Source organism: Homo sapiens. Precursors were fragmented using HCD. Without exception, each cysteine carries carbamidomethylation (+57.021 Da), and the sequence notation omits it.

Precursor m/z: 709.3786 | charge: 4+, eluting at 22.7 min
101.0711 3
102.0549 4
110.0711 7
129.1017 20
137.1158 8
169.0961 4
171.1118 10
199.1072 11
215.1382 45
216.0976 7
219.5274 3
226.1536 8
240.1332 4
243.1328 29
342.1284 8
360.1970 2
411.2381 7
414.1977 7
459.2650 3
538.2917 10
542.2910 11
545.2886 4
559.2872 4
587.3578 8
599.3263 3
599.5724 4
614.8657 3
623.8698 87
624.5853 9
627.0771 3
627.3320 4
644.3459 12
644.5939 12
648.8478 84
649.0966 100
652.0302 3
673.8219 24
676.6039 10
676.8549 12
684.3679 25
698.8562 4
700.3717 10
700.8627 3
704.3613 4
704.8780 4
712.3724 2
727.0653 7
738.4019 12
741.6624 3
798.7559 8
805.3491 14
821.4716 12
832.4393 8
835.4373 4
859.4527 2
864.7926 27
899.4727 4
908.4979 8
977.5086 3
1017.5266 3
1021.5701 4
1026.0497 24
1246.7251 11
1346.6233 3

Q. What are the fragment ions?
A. 101.0711 [imm. Q], 102.0549 [imm. E], 110.0711 [imm. H], 171.1118 [internal-PT-CO], 199.1072 [internal-PT], 215.1382 [a2], 216.0976 [internal-SQ], 226.1536 [internal-KP], 243.1328 [b2], 360.1970 [y3], 411.2381 [y7^2+], 414.1977 [internal-PTSQ], 459.2650 [y4], 538.2917 [y15^3+], 542.2910 [internal-PTSQK], 587.3578 [y5], 614.8657 [y11-H2O^2+], 623.8698 [y11^2+], 624.5853 [y25^4+], 648.8478 [y26^4+], 649.0966 [y26^4+ 13C], 684.3679 [y21^3+], 704.3613 [b22^3+], 704.8780 [precursor-H2O^4+], 727.0653 [y22^3+], 738.4019 [y14^2+], 798.7559 [y24^3+], 821.4716 [y7], 832.4393 [y25^3+], 835.4373 [y16^2+], 864.7926 [y26^3+], 899.4727 [y18^2+], 908.4979 [y8], 977.5086 [y20^2+], 1017.5266 [y21-NH3^2+], 1021.5701 [y9], 1026.0497 [y21^2+], 1246.7251 [y11]

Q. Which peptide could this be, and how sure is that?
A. LEPTSQKPGVGAGHGGDPKLSPHKVQGR
Probability: 0.99
Runners-up: none close